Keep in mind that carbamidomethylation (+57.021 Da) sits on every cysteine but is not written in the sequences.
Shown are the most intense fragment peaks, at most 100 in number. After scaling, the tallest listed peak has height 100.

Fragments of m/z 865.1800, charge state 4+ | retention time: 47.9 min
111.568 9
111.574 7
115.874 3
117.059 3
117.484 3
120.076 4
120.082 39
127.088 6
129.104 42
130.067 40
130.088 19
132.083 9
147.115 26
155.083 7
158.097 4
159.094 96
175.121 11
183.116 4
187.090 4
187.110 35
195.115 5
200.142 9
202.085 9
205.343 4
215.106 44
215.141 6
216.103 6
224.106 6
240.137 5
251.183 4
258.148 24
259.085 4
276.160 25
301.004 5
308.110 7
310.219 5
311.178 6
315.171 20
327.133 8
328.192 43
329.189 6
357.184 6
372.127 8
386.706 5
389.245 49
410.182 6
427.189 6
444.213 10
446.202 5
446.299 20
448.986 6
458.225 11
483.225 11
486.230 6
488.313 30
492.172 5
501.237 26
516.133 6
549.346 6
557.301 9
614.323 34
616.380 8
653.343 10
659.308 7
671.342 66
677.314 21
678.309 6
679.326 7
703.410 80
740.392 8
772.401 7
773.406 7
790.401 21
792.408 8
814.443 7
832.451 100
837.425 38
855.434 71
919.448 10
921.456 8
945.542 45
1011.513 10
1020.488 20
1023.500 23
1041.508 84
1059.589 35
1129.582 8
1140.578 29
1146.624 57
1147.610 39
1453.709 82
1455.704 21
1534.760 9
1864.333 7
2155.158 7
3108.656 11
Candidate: (+42.01)-QDSPLPKKAEGDLGPSWVCGFSNLESQVLEK
Probability correct: 90%
Elemental formula: C152H237N39O51S
Monoisotopic mass: 3456.6871 Da
Precursor mass error: +1.1 ppm
Bond coverage: 10 of 30
Protein: Tubulin-specific chaperone C (TBCC, Q15814)
Protein's organism: Homo sapiens
Neutral mass: 3456.691 Da
Stretches of unproven order: Q1-F21
Peak assignments:
m/z 832.451: y7
m/z 159.094: imm. W
m/z 703.410: y6
m/z 1146.624: y10
m/z 389.245: y3
m/z 945.542: y8
m/z 129.104: y1-H2O
m/z 130.067: y2-NH3++
m/z 120.082: imm. F
m/z 1059.589: y9
m/z 488.313: y4
m/z 147.115: y1
m/z 276.160: y2
m/z 258.148: y2-H2O
m/z 315.171: SNL internal
m/z 130.088: y1-NH3
m/z 444.213: SNLE internal
m/z 616.380: y5
m/z 1129.582: y10-NH3
m/z 814.443: y7-H2O
m/z 311.178: KAE-H2O internal
m/z 357.184: NLE internal
m/z 329.189: KAE internal

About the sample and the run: The analysed material came from Homo sapiens. Fragmentation: HCD.